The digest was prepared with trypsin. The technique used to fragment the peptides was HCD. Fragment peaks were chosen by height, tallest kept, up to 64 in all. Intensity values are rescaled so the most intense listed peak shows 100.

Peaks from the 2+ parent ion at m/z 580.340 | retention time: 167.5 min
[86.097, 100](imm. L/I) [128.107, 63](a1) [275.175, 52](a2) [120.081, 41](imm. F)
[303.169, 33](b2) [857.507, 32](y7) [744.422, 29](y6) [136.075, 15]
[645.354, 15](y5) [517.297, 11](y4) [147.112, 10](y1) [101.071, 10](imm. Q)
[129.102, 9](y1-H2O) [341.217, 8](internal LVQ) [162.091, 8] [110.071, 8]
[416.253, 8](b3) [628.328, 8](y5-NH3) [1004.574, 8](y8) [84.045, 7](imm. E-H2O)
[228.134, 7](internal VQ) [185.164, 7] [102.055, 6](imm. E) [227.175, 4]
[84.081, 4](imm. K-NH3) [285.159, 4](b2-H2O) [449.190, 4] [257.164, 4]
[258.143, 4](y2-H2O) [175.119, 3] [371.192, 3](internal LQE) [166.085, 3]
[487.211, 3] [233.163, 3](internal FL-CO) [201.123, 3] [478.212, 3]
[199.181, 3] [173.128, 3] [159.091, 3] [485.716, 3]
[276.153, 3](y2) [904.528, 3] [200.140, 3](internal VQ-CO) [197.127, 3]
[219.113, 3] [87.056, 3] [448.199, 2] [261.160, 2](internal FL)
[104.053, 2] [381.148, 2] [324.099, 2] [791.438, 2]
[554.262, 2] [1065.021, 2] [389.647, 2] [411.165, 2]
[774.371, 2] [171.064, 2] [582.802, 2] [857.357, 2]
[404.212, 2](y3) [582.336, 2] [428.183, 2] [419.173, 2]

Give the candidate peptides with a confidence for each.
#1 [Acetyl]-LFLVQLQEK [99%]

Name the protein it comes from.
Cleavage and polyadenylation specificity factor subunit 5 (NUDT21, O43809), residues 174 to 182.

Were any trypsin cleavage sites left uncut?
Missed cleavages: none.